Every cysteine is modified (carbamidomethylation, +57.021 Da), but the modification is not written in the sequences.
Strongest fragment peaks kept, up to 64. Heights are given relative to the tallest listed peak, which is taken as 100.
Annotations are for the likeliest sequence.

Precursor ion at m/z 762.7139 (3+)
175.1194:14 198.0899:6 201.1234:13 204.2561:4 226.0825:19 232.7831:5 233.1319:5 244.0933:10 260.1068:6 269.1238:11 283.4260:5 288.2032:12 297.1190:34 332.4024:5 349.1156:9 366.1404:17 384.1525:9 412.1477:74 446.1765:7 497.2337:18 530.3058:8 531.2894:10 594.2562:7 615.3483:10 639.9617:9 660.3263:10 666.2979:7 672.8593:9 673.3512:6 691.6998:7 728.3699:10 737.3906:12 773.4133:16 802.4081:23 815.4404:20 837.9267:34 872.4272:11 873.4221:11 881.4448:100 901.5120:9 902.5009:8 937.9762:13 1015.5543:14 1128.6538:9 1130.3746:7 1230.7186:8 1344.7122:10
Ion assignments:
* 175.1194 = y1 +R
* 288.2032 = y2 +L
* 531.2894 = y4 +NE
* 660.3263 = y5 +E
* 773.4133 = y6 +L
* 901.5120 = y7 +K
* 1015.5543 = y8 +N
* 615.3483 = y10++ +TI
* 1344.7122 = y11 +D
* 672.8593 = y11++
* 802.4081 = y13++ +MQ
* 837.9267 = y14++ +A
* 881.4448 = y15++ +S
* 937.9762 = y16++ +I
* 226.0825 = b2 +(pyro)-QN
* 297.1190 = b3 +A
* 412.1477 = b4 +D
* 728.3699 = y12-NH3++
* 594.2562 = b6-H2O
* 198.0899 = a2
* 269.1238 = a3
* 384.1525 = a4
* 201.1234 = int(IS)
* 244.0933 = int(QD)
* 260.1068 = int(MQ)
Candidate: (pyro)-QNADISAMQDTINKLENELR (confidence 99%)
Modified residues: cyclisation to pyroglutamate on the N-terminus
Share of listed intensity explained: 71%
Bonds covered: 15 of 19
Source protein: Neurofilament light polypeptide (Nefl, P08551)
Residues whose order the peaks leave open: Q1-N2, M8-Q9, T11-I12, N17-E18

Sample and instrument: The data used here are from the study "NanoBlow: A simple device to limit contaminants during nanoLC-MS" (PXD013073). Sample source (organism): Mus musculus. Experimental condition: material: brain tryptic digest; dose: 100 ng peptide injected. Digestion enzyme: trypsin. Run on Q Exactive, fragmented with HCD.